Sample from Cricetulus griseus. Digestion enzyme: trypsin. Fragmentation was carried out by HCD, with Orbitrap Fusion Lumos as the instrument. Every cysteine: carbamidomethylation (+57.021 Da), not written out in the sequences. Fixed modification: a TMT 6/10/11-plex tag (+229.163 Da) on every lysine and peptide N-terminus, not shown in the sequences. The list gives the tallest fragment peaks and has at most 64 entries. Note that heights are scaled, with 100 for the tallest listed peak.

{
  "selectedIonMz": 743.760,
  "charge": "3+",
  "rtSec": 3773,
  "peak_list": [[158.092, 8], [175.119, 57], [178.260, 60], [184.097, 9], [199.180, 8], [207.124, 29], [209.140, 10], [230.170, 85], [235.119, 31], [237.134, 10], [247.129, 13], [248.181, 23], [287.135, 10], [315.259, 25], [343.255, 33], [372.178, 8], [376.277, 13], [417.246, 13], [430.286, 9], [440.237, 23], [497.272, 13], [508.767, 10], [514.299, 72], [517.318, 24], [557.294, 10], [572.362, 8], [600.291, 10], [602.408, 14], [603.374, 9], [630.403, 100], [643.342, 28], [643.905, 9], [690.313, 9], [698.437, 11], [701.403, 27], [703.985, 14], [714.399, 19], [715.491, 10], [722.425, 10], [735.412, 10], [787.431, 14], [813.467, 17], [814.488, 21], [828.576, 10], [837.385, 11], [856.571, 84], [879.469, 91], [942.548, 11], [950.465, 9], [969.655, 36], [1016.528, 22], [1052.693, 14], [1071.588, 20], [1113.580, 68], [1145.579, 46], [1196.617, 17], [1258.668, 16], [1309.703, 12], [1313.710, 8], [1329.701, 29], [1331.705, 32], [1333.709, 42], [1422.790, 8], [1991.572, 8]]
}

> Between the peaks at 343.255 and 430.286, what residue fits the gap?
It works out to 87.031, which fits serine (S) (residue mass 87.032).

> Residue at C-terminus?
It is arginine (R).

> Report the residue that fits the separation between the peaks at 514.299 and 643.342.
The gap equals 129.043 and corresponds to glutamate (E), which has a residue mass of 129.043.

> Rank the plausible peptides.
LSSLIILM[Oxidation]PHHVEPLER 99%

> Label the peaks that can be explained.
630.403 b4 | 879.469 y7 | 230.170 cleaved tag | 856.571 b6 | 514.299 y4 | 1113.580 y9 | 175.119 y1 | 969.655 b7 | 343.255 b1 | 235.119 internal PH | 207.124 internal PH-CO | 643.342 y5 | 315.259 a1 | 517.318 b3 | 440.237 y7(2+) | 1016.528 y8 | 1196.617 y10-CH4SO | 602.408 a4 | 1052.693 b8-CH4SO | 417.246 y3 | 497.272 y4-NH3 | 1309.703 y11-CH4SO | 508.767 y8(2+) | 828.576 a6 | 722.425 precursor-CH4SO(3+) | 557.294 y9(2+) | 237.134 internal HV | 287.135 y2-NH3 | 209.140 internal HV-CO | 600.291 internal PHHVE | 430.286 b2 | 372.178 internal PHH | 158.092 y1-NH3 | 1422.790 y12-CH4SO
Likely also present: ITQEIQELER (2+), giving 572.362 b3 | 701.403 b4 | 787.431 y6 | 814.488 b5 | 942.548 b6 | 1071.588 b7 | 1145.579 y9 | 1313.710 b9